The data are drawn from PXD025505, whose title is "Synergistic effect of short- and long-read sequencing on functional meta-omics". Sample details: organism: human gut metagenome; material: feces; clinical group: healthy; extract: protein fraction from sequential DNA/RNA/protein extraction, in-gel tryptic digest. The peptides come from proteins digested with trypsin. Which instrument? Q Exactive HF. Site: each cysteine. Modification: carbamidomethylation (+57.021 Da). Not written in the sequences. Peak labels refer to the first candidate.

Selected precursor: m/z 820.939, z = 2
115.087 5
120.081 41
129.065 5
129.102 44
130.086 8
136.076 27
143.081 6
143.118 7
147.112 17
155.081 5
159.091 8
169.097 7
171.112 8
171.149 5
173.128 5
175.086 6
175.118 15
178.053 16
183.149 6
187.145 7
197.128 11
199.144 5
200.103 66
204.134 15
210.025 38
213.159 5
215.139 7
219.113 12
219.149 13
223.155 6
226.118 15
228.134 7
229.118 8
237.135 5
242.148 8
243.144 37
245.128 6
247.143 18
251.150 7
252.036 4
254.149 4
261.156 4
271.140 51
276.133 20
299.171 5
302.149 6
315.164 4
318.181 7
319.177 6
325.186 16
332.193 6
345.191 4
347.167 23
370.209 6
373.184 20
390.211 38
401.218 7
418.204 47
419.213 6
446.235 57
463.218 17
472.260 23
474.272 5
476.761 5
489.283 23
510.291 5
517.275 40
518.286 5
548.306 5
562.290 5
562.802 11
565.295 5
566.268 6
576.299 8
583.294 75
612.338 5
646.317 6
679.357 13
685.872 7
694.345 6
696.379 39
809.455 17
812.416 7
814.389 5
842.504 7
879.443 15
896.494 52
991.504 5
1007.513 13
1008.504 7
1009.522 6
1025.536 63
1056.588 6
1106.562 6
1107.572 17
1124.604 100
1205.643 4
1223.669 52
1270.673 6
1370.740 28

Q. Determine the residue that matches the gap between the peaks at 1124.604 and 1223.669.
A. The separation is 99.065, consistent with valine (V) at residue mass 99.068.

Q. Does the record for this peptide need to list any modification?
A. No, nothing to report.

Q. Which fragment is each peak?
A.
147.112 y1 +K
204.134 y2 +G
332.193 y3 +Q
446.235 y4 +N
583.294 y5 +H
696.379 y6 +I
809.455 y7 +I
896.494 y8 +S
1025.536 y9 +E
1124.604 y10 +V
562.802 y10++
1223.669 y11 +V
612.338 y11++
1370.740 y12 +F
685.872 y12++
143.081 b2 +AA
200.103 b3 +G
271.140 b4 +A
418.204 b5 +F
517.275 b6 +V
129.102 y1-H2O
130.086 y1-NH3
315.164 y3-NH3
566.268 y5-NH3
679.357 y6-NH3
1008.504 y9-NH3
1107.572 y10-NH3
115.087 a2
243.144 a4
390.211 a5
489.283 a6
129.065 internal AG
171.149 internal VV-CO
199.144 internal VV
219.113 internal AF
219.149 internal FV-CO
223.155 internal IH-CO
229.118 internal VE
247.143 internal FV
251.150 internal IH
276.133 internal GAF
318.181 internal AFV
120.081 immonium F

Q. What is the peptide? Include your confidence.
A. AAGAFVVESIIHNQGK
Posterior probability: 0.99

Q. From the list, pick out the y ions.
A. y1, y2, y3, y4, y5, y6, y7, y8, y9, y10, y11 and y12.

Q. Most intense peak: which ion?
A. m/z 1124.604, ion y10, the last 10 residues (VESIIHNQGK), charge 1+.